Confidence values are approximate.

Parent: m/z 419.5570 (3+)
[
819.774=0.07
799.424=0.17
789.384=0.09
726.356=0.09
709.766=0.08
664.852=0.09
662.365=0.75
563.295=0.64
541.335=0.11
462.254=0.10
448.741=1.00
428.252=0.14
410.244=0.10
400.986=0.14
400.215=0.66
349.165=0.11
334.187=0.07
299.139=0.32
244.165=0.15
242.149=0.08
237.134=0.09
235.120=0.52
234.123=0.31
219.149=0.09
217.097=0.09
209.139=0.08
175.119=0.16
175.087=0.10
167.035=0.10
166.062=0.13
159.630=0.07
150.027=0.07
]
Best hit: NFVPHVTIC(pam)R
Confidence: high, 90%
Calculated mass: 1255.6496 Da
Precursor mass error: -0.3 ppm
Matched intensity: 69%
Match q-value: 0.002
Observed mass: 1255.649 Da
Residues the ladder does not order: N1-V3, T7-I8
Ions assigned: 175.087: y2++, 175.119: y1, 209.139: internal HV-CO, 234.123: a2, 235.120: internal PH, 237.134: internal HV, 334.187: internal VPH, 349.165: y2, 400.215: y6++, 448.741: y7++, 563.295: y4, 662.365: y5, 799.424: y6

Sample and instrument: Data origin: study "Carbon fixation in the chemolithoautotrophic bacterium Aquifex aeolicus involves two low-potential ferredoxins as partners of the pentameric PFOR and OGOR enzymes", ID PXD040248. Species of origin: Aquifex aeolicus. The sample: strain: VF5; material: cells; medium: SME mineral medium with H2/CO2 and thiosulfate; time: late exponential phase; extract: soluble fraction. Digestion: trypsin. For these measurements the instrument was Q Exactive and fragmentation was done by HCD.